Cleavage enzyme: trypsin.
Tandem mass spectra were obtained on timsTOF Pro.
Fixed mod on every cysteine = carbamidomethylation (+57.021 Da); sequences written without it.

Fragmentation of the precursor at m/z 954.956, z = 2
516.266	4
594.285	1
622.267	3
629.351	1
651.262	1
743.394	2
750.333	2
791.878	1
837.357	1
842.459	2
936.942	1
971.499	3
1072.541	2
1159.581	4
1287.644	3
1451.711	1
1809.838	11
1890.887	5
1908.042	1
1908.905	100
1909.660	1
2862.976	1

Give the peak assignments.
516.27 [y4+], 629.35 [y5+], 743.39 [y6+], 842.46 [y7+], 971.50 [y8+], 1072.54 [y9+], 1159.58 [y10+], 1287.64 [y11+], 1809.84 [y15+], 622.27 [b5+], 750.33 [b6+], 837.36 [b7+], 1908.91 [prec+], 651.26 [internal PMMYQ]

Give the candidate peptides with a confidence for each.
1. VPMMYQSTEVNIGHFR (confidence 0.99)